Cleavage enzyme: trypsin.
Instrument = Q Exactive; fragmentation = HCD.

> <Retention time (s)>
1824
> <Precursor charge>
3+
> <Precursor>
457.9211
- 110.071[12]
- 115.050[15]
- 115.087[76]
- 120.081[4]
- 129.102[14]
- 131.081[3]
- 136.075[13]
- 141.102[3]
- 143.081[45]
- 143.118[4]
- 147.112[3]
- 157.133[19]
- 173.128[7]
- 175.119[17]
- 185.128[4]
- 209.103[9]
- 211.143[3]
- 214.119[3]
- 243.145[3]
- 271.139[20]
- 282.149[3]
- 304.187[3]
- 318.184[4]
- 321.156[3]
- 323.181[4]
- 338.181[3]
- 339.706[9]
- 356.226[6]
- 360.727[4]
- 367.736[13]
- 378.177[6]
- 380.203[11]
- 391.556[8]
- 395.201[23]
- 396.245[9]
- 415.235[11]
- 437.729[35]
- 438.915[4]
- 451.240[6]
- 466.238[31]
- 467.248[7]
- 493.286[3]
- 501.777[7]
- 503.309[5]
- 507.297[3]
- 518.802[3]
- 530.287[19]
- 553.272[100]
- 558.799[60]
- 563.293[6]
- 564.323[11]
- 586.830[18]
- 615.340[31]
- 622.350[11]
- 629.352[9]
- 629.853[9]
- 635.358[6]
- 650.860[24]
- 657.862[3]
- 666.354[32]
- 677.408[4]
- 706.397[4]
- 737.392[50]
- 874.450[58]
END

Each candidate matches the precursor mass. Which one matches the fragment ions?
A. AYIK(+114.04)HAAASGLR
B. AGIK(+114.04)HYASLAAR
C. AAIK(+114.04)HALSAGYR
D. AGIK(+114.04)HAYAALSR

Chosen: C (AAIK(+114.04)HALSAGYR). Match counts for b and y ions: 3 for A, 3 for B, 16 for C and 3 for D.

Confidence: 99%
Ion assignments: imm H at 110.07; a2 at 115.09; imm Y at 136.08; b2 at 143.08; internal AI-CO at 157.13; y1 at 175.12; internal AI at 185.13; internal HA at 209.10; b5^2 at 318.18; y2-NH3 at 321.16; y2 at 338.18; internal IK(+114.04) at 356.23; y3-NH3 at 378.18; internal K(+114.04)H at 380.20; y3 at 395.20; y8^2 at 437.73; internal K(+114.04)HA at 451.24; y4 at 466.24; internal IK(+114.04)H at 493.29; y5 at 553.27; y9^2 at 558.80; internal AIK(+114.04)H at 564.32; y10^2 at 615.34; b5 at 635.36; y11^2 at 650.86; y6 at 666.35; b6 at 706.40; y7 at 737.39; y8 at 874.45